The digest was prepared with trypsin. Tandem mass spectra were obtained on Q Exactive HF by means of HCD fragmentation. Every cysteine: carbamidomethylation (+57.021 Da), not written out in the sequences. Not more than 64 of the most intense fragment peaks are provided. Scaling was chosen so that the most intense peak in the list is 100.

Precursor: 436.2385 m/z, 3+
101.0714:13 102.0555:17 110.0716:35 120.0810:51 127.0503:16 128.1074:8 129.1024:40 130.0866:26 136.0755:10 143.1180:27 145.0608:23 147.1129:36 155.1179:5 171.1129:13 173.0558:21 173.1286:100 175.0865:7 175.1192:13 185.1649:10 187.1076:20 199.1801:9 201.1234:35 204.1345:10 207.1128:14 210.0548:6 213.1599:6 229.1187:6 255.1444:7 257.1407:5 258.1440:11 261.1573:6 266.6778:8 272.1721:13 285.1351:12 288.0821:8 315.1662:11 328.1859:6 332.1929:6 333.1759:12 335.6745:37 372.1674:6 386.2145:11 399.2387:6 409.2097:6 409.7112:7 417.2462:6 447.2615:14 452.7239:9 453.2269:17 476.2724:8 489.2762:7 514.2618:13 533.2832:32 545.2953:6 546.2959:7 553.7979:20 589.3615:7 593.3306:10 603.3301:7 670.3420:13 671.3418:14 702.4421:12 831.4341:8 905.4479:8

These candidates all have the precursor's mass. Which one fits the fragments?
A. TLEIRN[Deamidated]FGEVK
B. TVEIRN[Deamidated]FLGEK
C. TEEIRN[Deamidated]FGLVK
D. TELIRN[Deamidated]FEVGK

Pick B, TVEIRN[Deamidated]FLGEK.

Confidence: firm
Labelled peaks:
mz,ion
102.0555,imm(E)
120.0810,imm(F)
129.1024,y1-H2O
130.0866,y1-NH3
147.1129,y1
173.1286,a2
201.1234,b2
258.1440,y2-H2O
315.1662,y3-H2O
333.1759,y3
489.2762,y8++
514.2618,int(EIRN[Deamidated])
553.7979,y9++
593.3306,y5
603.3301,y10++